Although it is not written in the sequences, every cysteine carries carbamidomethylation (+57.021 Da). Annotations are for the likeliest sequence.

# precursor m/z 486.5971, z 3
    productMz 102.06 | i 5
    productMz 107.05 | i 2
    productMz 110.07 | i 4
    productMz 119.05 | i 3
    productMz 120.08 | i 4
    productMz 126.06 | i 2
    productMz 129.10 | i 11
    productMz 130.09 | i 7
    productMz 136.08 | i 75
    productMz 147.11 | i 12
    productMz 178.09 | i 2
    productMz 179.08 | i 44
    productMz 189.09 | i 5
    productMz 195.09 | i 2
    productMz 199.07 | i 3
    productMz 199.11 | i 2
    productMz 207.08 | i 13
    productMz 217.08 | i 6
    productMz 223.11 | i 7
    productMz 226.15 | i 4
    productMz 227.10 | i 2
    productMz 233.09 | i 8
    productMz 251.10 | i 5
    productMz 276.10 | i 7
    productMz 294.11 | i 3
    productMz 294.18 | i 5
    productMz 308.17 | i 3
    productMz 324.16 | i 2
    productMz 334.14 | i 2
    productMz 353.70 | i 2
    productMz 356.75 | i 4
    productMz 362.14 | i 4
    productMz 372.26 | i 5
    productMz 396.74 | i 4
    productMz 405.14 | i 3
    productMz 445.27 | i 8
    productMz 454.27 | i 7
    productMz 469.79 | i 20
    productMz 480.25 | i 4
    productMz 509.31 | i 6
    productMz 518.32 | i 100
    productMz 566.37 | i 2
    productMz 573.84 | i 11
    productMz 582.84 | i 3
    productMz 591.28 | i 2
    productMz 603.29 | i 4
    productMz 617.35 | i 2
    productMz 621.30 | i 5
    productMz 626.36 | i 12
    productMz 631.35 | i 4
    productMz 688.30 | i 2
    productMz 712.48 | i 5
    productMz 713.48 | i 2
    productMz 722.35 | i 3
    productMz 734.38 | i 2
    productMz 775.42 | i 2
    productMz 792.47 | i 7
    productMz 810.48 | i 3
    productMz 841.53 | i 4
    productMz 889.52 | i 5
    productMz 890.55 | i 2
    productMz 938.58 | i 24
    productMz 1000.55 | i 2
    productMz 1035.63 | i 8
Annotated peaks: 518.32 -> y9^2+, 136.08 -> Y immonium, 179.08 -> a1, 938.58 -> y8, 469.79 -> y8^2+, 207.08 -> b1, 147.11 -> y1, 626.36 -> y11^2+, 573.84 -> y10-H2O^2+, 129.10 -> y1-H2O, 1035.63 -> y9, 130.09 -> y1-NH3, 276.10 -> b2-H2O, 509.31 -> y9-H2O^2+, 217.08 -> int(SE), 372.26 -> y3, 712.48 -> y6, 102.06 -> E immonium, 189.09 -> int(SE-CO), 841.53 -> y7, 226.15 -> int(PK), 356.75 -> y6^2+, 294.11 -> b2, 582.84 -> y10^2+, 199.07 -> int(SE-H2O), 405.14 -> b3-H2O, 199.11 -> int(EP-CO), 227.10 -> int(EP), 324.16 -> int(EPP), 617.35 -> y11-H2O^2+
Peptide call: (carb)-YSEPPEARIPKK
Est. probability: 0.99
Monoisotopic mass: 1456.7674 Da
Error: +1.4 ppm
Backbone bonds with an ion: 8 of 11
Species: Homo sapiens
Observed mass: 1456.769 Da
Residues whose order the peaks leave open: A7-I9, P10-K11

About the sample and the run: Taxonomy: Homo sapiens. Sample conditions: strain: U2OS; treatment: untreated; time: 0 h; extract: His10-SUMO-2 conjugate purification (denaturing). Digestion of the proteins employed trypsin. How were the ions fragmented? By HCD.